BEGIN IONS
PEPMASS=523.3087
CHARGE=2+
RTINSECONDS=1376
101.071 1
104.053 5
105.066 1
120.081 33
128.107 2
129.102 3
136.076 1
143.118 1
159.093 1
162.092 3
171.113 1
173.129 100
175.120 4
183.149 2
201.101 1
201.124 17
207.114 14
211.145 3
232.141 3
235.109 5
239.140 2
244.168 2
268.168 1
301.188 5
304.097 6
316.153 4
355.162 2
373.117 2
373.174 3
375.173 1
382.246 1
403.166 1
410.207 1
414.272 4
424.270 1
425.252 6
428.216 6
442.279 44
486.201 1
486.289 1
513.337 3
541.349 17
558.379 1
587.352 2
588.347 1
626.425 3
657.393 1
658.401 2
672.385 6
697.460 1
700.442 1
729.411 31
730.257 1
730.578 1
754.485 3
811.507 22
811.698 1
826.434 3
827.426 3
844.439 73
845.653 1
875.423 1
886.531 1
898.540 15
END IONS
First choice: FSGGALVLGPK, 0.99
Modified residues: none
Monoisotopic mass: 1044.5968 Da
Precursor error: +5.8 ppm
Organism: Acididesulfobacillus acetoxydans
Observed mass: 1044.603 Da
Residues the ladder does not order: P10-K11
Assignments:
120.081,imm. F
129.102,y1-H2O
207.114,a2
235.109,b2
244.168,y2
268.168,LGP internal
301.188,y3
414.272,y4
513.337,y5
626.425,y6
697.460,y7
754.485,y8
811.507,y9
898.540,y10
Probably mixed in: SIDGMVPIGR, charge 2, m/z 522.78; its peaks: y1 175.120, b2 201.124, y2 232.141, b3 316.153, b4 373.174, y4 442.279, y5 541.349, y6 672.385, y7 729.411, y8 844.439

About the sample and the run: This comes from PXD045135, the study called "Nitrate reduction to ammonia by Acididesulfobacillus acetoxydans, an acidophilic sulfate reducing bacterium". The sample was prepared from Acididesulfobacillus acetoxydans. The sample: strain: DSM 29876; material: cells; medium: anoxic basal medium with glycerol and yeast extract; time: mid-exponential phase; treatment: nitrate as electron acceptor (20 mM nitrate). For digestion, trypsin was used. The spectra come from Orbitrap Exploris 480, and fragmentation was by HCD.